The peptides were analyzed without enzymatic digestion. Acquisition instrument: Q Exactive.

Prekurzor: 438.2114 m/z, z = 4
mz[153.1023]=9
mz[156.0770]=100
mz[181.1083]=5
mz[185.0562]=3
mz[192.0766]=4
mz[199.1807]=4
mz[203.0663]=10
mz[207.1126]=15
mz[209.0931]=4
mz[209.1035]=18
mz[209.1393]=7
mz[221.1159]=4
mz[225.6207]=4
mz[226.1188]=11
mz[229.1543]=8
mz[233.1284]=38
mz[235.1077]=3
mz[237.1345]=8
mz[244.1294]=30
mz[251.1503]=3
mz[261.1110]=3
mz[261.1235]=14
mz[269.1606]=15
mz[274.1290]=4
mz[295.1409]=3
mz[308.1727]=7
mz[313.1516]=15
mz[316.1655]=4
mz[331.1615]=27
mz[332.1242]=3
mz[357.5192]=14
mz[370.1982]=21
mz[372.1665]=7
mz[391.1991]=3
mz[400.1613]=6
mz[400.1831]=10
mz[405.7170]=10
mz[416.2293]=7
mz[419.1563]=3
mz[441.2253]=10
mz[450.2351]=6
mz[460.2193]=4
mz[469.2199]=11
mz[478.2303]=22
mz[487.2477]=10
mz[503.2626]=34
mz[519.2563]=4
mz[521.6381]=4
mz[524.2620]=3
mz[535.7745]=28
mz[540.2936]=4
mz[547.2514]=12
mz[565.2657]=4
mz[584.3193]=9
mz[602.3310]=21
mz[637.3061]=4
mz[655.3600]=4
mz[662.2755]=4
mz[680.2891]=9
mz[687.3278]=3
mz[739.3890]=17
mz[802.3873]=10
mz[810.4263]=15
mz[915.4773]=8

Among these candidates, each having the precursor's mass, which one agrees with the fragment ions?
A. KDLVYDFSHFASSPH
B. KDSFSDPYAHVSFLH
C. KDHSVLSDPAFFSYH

Select B (KDSFSDPYAHVSFLH).

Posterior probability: 99%
Peak labels: 156.0770 = y1+, 181.1083 = internal AH-CO, 185.0562 = internal DS-H2O, 203.0663 = internal DS, 207.1126 = internal SF-CO, 209.1035 = internal AH, 209.1393 = internal HV-CO, 226.1188 = b2-H2O+, 233.1284 = internal PY-CO, 235.1077 = internal SF, 237.1345 = internal HV, 244.1294 = b2+, 251.1503 = y2-H2O+, 261.1235 = internal PY, 269.1606 = y2+, 274.1290 = b5-H2O++, 308.1727 = internal AHV, 313.1516 = b3-H2O+, 331.1615 = b3+, 357.5192 = y9+++, 370.1982 = y6++, 372.1665 = internal YAH, 405.7170 = y7++, 416.2293 = y3+, 450.2351 = a4+, 460.2193 = b4-H2O+, 469.2199 = internal PYAH, 478.2303 = b4+, 487.2477 = y8++, 503.2626 = y4+, 535.7745 = y9++, 547.2514 = b5-H2O+, 565.2657 = b5+, 584.3193 = y5-H2O+, 602.3310 = y5+, 662.2755 = b6-H2O+, 680.2891 = b6+, 739.3890 = y6+, 810.4263 = y7+